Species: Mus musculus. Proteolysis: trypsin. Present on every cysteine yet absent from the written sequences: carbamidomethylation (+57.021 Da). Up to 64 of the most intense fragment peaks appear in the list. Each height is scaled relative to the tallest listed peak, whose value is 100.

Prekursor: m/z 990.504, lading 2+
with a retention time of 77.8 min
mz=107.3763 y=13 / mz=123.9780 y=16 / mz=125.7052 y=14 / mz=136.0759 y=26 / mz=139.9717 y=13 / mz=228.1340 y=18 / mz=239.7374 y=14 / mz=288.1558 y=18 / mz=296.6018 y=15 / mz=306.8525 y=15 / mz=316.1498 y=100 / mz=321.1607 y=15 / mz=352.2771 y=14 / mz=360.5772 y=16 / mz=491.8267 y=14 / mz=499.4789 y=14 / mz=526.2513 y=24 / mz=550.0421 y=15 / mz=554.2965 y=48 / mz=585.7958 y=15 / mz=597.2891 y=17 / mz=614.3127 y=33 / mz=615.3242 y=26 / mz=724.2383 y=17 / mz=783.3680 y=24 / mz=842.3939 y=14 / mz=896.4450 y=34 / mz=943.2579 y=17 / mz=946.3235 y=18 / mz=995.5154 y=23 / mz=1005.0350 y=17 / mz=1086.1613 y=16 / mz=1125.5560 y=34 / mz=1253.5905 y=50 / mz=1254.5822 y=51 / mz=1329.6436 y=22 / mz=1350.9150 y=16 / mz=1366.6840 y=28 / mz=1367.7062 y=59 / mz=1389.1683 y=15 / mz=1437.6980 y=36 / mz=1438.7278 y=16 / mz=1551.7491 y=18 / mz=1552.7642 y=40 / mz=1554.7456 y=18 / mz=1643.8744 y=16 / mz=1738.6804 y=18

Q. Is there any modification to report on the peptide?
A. No reportable modification.

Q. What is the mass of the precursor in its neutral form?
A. 1978.993 Da, found by subtracting 1.00728 from the m/z and multiplying the difference by 2.

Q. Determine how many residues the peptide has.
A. Number of residues: 17.

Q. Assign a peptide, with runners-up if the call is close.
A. SDLLNALEEVIDNPFYK (confidence 99%)

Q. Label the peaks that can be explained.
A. {"y_4": 554.2965, "y_6": 783.3680, "y_7": 896.4450, "y_8": 995.5154, "y_10": 1253.5905, "y_11": 1366.6840, "y_12": 1437.6980, "y_13": 1551.7491, "b_3": 316.1498, "b_6": 614.3127, "b_5-NH3": 526.2513, "b_6-NH3": 597.2891, "a_3": 288.1558, "int LN": 228.1340, "immonium Y": 136.0759}

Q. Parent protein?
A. UDP-glucuronosyltransferase (Ugt2b36, Q3UEP4), residues 424 to 440.